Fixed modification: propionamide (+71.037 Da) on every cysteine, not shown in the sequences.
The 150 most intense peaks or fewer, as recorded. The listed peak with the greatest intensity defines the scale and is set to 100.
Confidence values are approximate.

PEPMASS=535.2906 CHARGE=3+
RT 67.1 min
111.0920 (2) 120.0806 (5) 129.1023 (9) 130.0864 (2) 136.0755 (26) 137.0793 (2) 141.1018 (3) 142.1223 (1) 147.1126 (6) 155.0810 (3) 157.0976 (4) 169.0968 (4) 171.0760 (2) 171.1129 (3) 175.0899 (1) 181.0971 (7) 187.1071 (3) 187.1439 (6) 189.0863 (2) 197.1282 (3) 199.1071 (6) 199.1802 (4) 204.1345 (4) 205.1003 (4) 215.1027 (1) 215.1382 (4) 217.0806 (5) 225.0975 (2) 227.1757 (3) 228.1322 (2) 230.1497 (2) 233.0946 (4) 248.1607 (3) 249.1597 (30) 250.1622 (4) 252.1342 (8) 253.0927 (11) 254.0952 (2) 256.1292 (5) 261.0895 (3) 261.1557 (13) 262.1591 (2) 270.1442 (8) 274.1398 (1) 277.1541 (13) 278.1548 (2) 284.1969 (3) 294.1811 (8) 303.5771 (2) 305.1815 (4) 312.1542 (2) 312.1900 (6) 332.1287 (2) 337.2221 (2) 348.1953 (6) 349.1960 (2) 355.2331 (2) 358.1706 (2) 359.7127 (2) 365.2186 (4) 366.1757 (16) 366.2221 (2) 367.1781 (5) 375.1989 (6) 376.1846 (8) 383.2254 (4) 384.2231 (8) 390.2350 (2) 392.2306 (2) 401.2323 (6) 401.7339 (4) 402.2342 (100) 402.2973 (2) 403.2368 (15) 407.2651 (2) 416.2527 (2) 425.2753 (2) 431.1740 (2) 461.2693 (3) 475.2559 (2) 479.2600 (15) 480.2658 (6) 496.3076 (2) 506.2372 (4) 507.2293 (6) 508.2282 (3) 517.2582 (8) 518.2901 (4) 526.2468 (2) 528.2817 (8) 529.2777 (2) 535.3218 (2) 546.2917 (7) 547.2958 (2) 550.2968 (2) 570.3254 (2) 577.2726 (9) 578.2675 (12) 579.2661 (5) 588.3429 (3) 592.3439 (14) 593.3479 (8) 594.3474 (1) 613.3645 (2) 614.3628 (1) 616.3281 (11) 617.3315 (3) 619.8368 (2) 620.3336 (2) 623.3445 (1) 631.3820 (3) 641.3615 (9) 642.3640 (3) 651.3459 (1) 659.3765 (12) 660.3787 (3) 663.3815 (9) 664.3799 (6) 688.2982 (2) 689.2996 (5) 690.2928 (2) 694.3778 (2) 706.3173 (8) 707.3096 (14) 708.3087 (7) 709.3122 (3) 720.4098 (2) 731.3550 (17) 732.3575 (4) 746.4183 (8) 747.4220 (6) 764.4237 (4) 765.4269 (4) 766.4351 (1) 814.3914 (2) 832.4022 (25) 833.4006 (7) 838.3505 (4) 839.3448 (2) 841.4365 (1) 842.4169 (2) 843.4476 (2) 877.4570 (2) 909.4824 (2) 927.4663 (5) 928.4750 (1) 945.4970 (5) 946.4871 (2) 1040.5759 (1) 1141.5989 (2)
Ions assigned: 129.1023 (y1-H2O), 130.0864 (y1-NH3), 136.0755 (Y immonium), 137.0793 (Y immonium 13C), 141.1018 (int AP-CO), 147.1126 (y1), 155.0810 (int PG), 169.0968 (int AP), 171.1129 (int PT-CO), 181.0971 (int PT-H2O), 187.1071 (int DV-CO), 187.1439 (int TI-CO), 189.0863 (int TD-CO), 197.1282 (int TI-H2O), 199.1071 (int PT), 199.1802 (int IL-CO), 215.1027 (int DV), 215.1382 (int TI), 217.0806 (int TD), 227.1757 (int IL), 230.1497 (y2-H2O), 248.1607 (y2), 249.1597 (a2), 250.1622 (a2 13C), 252.1342 (int APT-H2O), 256.1292 (int PGT), 270.1442 (int APT), 277.1541 (b2), 278.1548 (b2 13C), 294.1811 (int PTI-H2O), 305.1815 (y3), 312.1542 (int VDP), 312.1900 (int PTI), 348.1953 (b3), 349.1960 (b3 13C), 383.2254 (int IAPT), 384.2231 (y4-H2O), 402.2342 (y4), 403.2368 (y4 13C), 425.2753 (int PTIL), 431.1740 (int TDVD), 517.2582 (y5), 528.2817 (b5-H2O), 546.2917 (b5), 547.2958 (b5 13C), 616.3281 (y6), 617.3315 (y6 13C), 619.8368 (y12-H2O^2), 620.3336 (y12-NH3^2), 631.3820 (a6), 641.3615 (b6-H2O), 642.3640 (b6-H2O 13C), 659.3765 (b6), 660.3787 (b6 13C), 731.3550 (y7), 732.3575 (y7 13C), 814.3914 (y8-H2O), 832.4022 (y8), 833.4006 (y8 13C), 927.4663 (y9-H2O), 928.4750 (y9-H2O 13C), 945.4970 (y9), 1141.5989 (y11-H2O)
Top candidate: YIAPTILTDVDPGTK - 99%
Mods: none | Precursor error: -0.3 ppm | Share of listed intensity explained: 57% | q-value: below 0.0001 | Protein: Aldehyde dehydrogenase family 3 member A2 (ALDH3A2, A0A3Q1LJ52) | Observed mass: 1602.850 Da | Order not fixed by the main ion series: Y1-I2, P4-T5
Likely interfering peptide: DHLLLATMEAMNGGK [z=3] - 204.1345 (y2), 253.0927 (b2), 261.1557 (y3), 366.1757 (b3), 375.1989 (y4), 479.2600 (b4), 506.2372 (y5), 577.2726 (y6), 592.3439 (b5), 663.3815 (b6), 706.3173 (y7), 764.4237 (b7)

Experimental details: Taxonomy: Bos taurus. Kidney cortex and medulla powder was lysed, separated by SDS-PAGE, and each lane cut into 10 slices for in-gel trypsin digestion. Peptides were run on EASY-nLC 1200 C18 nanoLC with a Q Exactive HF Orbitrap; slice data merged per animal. Recorded for this sample: strain: German Holstein; material: kidney cortex and medulla; medium: total mixed ration, 15% crude protein. Digestion protease: trypsin. The measurements were made on Q Exactive HF.